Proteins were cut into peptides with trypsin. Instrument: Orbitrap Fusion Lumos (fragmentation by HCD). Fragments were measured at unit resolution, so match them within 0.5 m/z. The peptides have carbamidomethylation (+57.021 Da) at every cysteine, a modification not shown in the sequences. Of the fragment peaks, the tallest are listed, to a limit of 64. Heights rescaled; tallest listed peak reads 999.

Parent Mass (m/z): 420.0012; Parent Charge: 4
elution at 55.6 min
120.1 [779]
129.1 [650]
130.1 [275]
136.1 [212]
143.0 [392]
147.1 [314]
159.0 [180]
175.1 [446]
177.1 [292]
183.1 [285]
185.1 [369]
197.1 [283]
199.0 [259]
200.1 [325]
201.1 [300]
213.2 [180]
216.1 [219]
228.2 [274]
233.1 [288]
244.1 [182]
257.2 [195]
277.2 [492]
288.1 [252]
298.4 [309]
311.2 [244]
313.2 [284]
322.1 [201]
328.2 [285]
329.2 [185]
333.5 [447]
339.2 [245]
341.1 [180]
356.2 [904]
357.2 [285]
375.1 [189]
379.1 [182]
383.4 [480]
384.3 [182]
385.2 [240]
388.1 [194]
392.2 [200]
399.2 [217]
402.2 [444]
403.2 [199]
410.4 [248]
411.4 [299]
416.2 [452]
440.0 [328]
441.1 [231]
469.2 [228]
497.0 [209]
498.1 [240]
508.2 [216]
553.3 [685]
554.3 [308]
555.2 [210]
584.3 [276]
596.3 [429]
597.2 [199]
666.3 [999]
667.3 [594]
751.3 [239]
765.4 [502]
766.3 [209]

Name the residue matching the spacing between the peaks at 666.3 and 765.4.
Gap 99.1: valine (V), residue mass 99.1.

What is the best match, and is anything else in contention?
KAGVIDTNLVLHQLR
Posterior probability: 0.99
Could also be: none in contention

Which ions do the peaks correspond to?
175.1  y1
288.1  y2
416.2  y3
553.3  y4
277.2  y4 2+
666.3  y5
765.4  y6
383.4  y6 2+
440.0  y7 2+
497.0  y8 2+
200.1  b2
257.2  b3
129.1  b3 2+
356.2  b4
469.2  b5
584.3  b6
399.2  y3-NH3
183.1  b2-NH3
339.2  b4-NH3
328.2  a4
357.2  b4 M+1
554.3  y4 M+1
766.3  y6 M+1

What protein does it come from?
Myosin heavy chain (A0A913XA98), residues 667 to 681 (other genes whose proteins hold it: 1).

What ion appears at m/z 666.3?
m/z 666.3: y5, the last 5 residues (LHQLR), charge 1+.

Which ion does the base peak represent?
The peak at m/z 666.3 belongs to y5, i.e. the last 5 residues (LHQLR), charge 1+.

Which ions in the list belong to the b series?
b2, b3, b4, b5 and b6.